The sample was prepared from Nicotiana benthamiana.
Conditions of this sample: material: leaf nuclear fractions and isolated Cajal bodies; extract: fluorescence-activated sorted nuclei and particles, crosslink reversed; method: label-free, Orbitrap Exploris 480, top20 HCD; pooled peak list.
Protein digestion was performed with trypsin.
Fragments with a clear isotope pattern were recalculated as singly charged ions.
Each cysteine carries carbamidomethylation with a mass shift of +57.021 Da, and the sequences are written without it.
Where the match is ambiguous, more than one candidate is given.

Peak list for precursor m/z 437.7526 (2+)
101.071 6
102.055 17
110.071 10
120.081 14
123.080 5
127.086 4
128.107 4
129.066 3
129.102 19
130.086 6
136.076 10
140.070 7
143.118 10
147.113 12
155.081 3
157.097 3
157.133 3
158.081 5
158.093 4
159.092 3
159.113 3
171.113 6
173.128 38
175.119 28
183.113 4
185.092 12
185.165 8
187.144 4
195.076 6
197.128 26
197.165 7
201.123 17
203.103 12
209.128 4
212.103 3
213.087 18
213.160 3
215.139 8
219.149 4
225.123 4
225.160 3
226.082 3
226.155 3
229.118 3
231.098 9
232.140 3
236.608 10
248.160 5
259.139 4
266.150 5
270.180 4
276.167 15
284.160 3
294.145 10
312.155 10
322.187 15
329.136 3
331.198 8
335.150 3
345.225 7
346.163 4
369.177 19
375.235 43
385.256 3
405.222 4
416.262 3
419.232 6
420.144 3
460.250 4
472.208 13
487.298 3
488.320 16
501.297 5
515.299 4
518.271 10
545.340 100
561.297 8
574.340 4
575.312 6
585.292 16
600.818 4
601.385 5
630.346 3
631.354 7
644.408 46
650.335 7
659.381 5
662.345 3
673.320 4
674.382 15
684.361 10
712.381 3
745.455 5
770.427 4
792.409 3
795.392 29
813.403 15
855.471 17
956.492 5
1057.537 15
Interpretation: ETVGLVTR
Probability correct: 99%
Next best: none
Modifications: none
Elemental formula: C37H67N11O13
Intensity explained: 36%
Cleavages seen: 7 of 7
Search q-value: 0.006
Stretches of unproven order: none
Assigned peaks:
a1: 102.06
y1-NH3: 158.09
y1: 175.12
a2: 203.10
b2-H2O: 213.09
b2: 231.10
y2-NH3: 259.14
int VGL: 270.18
y2: 276.17
b3-H2O: 312.16
b4-H2O: 369.18
y3: 375.24
y4: 488.32
y5: 545.34
y6: 644.41
y7: 745.46